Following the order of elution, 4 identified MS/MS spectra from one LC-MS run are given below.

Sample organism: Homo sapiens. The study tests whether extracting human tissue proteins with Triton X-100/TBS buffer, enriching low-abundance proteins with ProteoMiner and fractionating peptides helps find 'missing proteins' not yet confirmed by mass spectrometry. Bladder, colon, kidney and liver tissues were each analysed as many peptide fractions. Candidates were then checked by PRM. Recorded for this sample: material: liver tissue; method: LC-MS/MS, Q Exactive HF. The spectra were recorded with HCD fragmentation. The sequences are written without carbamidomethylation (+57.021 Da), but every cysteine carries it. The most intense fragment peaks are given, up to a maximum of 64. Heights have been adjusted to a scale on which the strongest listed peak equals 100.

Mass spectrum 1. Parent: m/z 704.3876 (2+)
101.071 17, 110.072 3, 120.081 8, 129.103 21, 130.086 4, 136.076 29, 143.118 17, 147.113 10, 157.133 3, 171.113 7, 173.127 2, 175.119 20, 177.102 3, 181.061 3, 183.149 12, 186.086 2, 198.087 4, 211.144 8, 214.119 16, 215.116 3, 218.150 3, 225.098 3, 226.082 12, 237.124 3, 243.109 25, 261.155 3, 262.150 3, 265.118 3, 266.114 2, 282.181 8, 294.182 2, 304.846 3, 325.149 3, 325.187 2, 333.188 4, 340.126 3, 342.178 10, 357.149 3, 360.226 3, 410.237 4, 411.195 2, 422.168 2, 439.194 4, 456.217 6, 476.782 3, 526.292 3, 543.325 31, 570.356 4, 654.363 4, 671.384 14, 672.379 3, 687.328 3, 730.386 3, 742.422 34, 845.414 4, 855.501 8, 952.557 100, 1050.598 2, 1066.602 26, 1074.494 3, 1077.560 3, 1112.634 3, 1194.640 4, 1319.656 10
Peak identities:
175.119 → y1 +R
262.150 → y2 +S
333.188 → y3 +A
543.325 → y5 +PL
671.384 → y6 +Q
742.422 → y7 +A
855.501 → y8 +I
952.557 → y9 +P
476.782 → y9(2+)
1066.602 → y10 +N
214.119 → b2 +VN
342.178 → b3 +Q
456.217 → b4 +N
654.363 → y6-NH3
325.149 → b3-NH3
439.194 → b4-NH3
183.149 → internal PI-CO
211.144 → internal PI
215.116 → internal NQ-CO
243.109 → internal NQ
282.181 → internal PIA
325.187 → internal NPI
357.149 → internal NQN
410.237 → internal PIAQ
101.071 → Imm-Q
Best match: VNQNPIAQPLASR [99%]

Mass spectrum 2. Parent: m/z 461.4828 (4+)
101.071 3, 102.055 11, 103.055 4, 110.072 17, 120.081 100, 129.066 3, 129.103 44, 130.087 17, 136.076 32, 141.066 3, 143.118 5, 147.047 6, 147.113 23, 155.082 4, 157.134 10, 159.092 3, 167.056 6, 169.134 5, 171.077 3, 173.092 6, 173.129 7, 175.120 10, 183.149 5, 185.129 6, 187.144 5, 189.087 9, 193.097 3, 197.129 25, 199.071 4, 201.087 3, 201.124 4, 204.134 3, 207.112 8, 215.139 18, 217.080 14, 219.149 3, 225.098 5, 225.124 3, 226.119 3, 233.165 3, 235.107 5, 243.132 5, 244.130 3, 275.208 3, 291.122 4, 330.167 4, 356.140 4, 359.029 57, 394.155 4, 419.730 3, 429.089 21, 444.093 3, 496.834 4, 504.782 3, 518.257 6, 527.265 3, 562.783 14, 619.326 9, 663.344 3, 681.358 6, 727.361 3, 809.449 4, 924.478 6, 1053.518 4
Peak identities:
147.113 → y1 +K
275.208 → y2 +K
681.358 → y5 +ENY
809.449 → y6 +K
924.478 → y7 +D
1053.518 → y8 +E
527.265 → y8(2+)
562.783 → y9(2+) +A
619.326 → y10(2+) +L
727.361 → y12(2+) +SE
243.132 → b2 +EL
129.103 → y1-H2O
130.087 → y1-NH3
663.344 → y5-H2O
518.257 → y8-H2O(2+)
225.124 → b2-H2O
102.055 → a1
215.139 → a2
157.134 → internal LA-CO
173.092 → internal AE-CO
185.129 → internal LA
189.087 → internal SE-CO
199.071 → internal SE-H2O
201.087 → internal AE
207.112 → internal FS-CO
217.080 → internal SE
235.107 → internal FS
244.130 → internal DK
330.167 → internal SEL
120.081 → Imm-F
136.076 → Imm-Y
Best match: ELFSELAEDKENYKK [99%]

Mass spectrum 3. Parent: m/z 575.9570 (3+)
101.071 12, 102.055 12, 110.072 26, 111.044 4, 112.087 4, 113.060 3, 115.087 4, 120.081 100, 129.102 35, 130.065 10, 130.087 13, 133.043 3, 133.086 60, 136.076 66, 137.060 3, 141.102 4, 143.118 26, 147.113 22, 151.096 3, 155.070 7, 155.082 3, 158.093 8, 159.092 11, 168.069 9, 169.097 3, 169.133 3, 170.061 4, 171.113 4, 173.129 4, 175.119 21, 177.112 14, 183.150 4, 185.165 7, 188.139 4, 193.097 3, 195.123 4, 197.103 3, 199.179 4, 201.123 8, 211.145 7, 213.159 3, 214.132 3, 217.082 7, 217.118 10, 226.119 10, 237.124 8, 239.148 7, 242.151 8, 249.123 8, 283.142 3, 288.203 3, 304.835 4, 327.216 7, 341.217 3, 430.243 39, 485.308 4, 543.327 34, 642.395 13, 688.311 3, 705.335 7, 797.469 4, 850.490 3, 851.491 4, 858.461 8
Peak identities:
217.118 → y2 +PT
430.243 → y4 +GR
543.327 → y5 +L
642.395 → y6 +V
858.461 → y8 +SE
158.093 → b2(2+) +KW
705.335 → b5 +DQF
102.055 → y1-H2O
688.311 → b5-NH3
143.118 → internal LG-CO
171.113 → internal LG
185.165 → internal VL-CO
213.159 → internal VL
214.132 → internal GR
217.082 → internal SE
327.216 → internal LGR
101.071 → Imm-Q
112.087 → Imm-R-NH3
120.081 → Imm-F
136.076 → Imm-Y
159.092 → Imm-W
Best match: KWDQFYSEVLGRPT [99%]

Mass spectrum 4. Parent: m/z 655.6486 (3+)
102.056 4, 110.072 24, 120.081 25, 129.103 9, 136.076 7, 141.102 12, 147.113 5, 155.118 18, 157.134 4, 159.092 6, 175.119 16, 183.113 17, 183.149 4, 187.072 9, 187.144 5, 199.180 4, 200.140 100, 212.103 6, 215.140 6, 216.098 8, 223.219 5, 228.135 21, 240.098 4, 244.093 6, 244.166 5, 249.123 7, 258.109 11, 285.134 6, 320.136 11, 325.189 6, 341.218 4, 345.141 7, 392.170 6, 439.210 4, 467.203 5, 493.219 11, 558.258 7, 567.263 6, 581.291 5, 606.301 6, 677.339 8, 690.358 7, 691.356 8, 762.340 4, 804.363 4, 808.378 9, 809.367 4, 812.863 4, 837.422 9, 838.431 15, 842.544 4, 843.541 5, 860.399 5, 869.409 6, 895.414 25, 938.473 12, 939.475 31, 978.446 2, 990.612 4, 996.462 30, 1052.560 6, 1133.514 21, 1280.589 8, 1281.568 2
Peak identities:
175.119 → y1 +R
392.170 → y3 +GC
493.219 → y4 +T
606.301 → y5 +L
677.339 → y6 +A
808.378 → y7 +M
895.414 → y8 +S
996.462 → y9 +T
1133.514 → y10 +H
567.263 → y10(2+)
1280.589 → y11 +F
762.340 → y13(2+) +NE
812.863 → y14(2+) +T
869.409 → y15(2+) +L
228.135 → b2 +NI
341.218 → b3 +L
978.446 → y9-H2O
558.258 → y10-H2O(2+)
860.399 → y15-H2O(2+)
200.140 → a2
187.144 → internal LT-CO
215.140 → internal LT
216.098 → internal TN
244.093 → internal NE
285.134 → internal FH
345.141 → internal TNE
102.056 → Imm-E
110.072 → Imm-H
120.081 → Imm-F
Best match: NILTNEFHTSMALTGCR [99%]